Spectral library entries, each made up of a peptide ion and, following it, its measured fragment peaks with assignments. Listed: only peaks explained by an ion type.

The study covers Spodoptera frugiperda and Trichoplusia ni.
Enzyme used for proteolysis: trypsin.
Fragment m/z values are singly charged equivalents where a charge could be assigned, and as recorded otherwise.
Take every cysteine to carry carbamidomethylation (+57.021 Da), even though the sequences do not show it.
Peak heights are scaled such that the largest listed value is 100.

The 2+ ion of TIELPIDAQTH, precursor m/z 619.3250
110.072; I=10 "immonium H"
156.077; I=14 "y1+"
183.149; I=15 "int. LP-CO"
187.144; I=100 "a2+"
197.129; I=5 "b2-H2O+"
211.144; I=6 "int. LP"
215.139; I=54 "b2+"
225.123; I=2 "int. IE-H2O"
239.114; I=3 "y2-H2O+"
243.134; I=5 "int. IE"
257.125; I=12 "y2+"
315.129; I=2 "int. DAQ"
326.171; I=16 "b3-H2O+"
344.182; I=27 "b3+"
367.172; I=3 "y3-H2O+"
368.156; I=4 "y3-NH3+"
385.183; I=3 "y3+"
397.208; I=7 "int. PIDA"
416.177; I=2 "int. DAQT"
438.211; I=2 "y4-H2O+"
456.220; I=7 "y4+"
525.267; I=8 "int. PIDAQ"
571.246; I=10 "y5+"
626.319; I=4 "int. PIDAQT"
684.329; I=2 "y6+"
763.368; I=6 "y7-H2O+"
781.384; I=34 "y7+"
894.469; I=3 "y8+"
1005.499; I=2 "y9-H2O+"
1023.511; I=3 "y9+"
Probability correct: 0.99

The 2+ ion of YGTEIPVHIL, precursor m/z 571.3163
110.072; I=66 "immonium H"
136.076; I=100 "immonium Y"
141.066; I=4 "int. GT-H2O"
159.077; I=6 "int. GT"
193.097; I=10 "a2+"
197.129; I=4 "int. PV"
203.103; I=8 "int. TE-CO"
213.086; I=10 "int. TE-H2O"
221.092; I=24 "b2+"
223.155; I=15 "int. HI-CO"
231.097; I=16 "int. TE"
237.135; I=4 "int. VH"
245.186; I=5 "y2+"
251.150; I=29 "int. HI"
270.108; I=11 "int. GTE-H2O"
288.119; I=6 "int. GTE"
304.129; I=10 "b3-H2O+"
322.140; I=8 "b3+"
334.187; I=42 "int. PVH"
382.245; I=31 "y3+"
433.172; I=10 "b4-H2O+"
447.272; I=25 "int. IPVH"
451.182; I=4 "b4+"
546.259; I=6 "b5-H2O+"
578.368; I=32 "y5+"
691.450; I=8 "y6+"
742.376; I=6 "b7-H2O+"
978.556; I=3 "y9+"
Probability correct: 0.99